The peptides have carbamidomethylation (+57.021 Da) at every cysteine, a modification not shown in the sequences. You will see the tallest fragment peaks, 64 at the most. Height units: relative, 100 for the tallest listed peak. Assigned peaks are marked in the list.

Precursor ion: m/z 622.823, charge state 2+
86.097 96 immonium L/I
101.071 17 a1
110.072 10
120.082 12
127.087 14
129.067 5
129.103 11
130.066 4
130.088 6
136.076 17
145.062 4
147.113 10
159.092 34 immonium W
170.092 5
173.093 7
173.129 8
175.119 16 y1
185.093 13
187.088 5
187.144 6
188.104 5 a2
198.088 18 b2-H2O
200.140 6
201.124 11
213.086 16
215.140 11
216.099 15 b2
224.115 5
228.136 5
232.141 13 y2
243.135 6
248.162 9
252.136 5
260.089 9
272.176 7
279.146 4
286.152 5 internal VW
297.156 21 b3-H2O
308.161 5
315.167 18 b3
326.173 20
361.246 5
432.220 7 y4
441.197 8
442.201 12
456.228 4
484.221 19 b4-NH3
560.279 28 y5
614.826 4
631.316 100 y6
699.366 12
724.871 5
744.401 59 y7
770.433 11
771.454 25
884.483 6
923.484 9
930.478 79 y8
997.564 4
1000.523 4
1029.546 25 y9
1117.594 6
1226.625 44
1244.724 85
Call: QSVWIAQAEGR
Certainty: 0.99
Other possibilities: none
Chemical formula: C54H85N17O17
Monoisotopic mass: 1243.6309 Da
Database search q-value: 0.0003
Stretches of unproven order: Q1-S2, A8-E9

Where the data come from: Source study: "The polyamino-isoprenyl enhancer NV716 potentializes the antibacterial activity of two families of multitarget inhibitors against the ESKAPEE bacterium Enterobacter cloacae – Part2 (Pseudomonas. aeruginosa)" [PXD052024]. Species sampled: Pseudomonas aeruginosa BWHPSA046. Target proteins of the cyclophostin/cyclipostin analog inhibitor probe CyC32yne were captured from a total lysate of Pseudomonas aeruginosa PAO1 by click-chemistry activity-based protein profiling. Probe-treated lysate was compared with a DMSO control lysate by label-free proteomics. Proteolysis: trypsin. Spectra were acquired on Q Exactive Plus. Where isotope peaks gave a fragment's charge, it was converted to its singly charged m/z.